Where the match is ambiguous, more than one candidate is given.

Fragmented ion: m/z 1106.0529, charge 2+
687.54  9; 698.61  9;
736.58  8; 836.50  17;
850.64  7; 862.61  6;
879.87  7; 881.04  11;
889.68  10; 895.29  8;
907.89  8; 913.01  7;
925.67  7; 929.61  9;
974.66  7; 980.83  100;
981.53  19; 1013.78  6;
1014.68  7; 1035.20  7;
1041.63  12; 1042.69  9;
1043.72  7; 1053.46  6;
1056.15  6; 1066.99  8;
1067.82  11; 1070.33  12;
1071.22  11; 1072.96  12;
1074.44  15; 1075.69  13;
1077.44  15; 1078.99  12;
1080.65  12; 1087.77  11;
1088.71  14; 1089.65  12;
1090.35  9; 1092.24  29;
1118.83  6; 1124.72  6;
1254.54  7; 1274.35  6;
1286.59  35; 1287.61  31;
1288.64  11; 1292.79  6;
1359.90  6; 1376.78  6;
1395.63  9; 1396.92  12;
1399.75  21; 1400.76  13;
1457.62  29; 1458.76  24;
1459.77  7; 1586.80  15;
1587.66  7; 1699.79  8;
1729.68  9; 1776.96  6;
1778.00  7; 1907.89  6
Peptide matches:
* AINVLLEGNPDTHSWEMVGK with an M+1 precursor: possible
* AIDVLLEGNPDTHSWEMVGK: unlikely
More than one peptide fits the precursor and some of the fragments.
Precursor neutral mass: 2210.091 Da (M+1 peak)
Assignments, taking the likeliest candidate: {"y11+": 1286.59, "y11+ isotope": 1287.61, "y13+": 1457.62, "y13+ isotope": 1458.76, "y7+": 836.50, "y9+": 1074.44, "y14+": 1586.80, "y19++": 1070.33, "b7-NH3+": 736.58, "y15+": 1699.79, "b16+ isotope": 1778.00, "y15++": 850.64, "y14+ isotope": 1587.66, "b16+": 1776.96, "b17+": 1907.89, "y18++": 1013.78}

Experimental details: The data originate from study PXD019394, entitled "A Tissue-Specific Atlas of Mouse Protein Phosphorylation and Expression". The sample material stems from Mus musculus. Sample details: run type: fraction series; material: brain; extract: whole proteome, in-gel tryptic digest; fraction: 4. Proteolysis was carried out with trypsin. The mass spectrometer used was LTQ Orbitrap, with CID as the fragmentation method. MS2 resolution: low (0.5 m/z tolerance).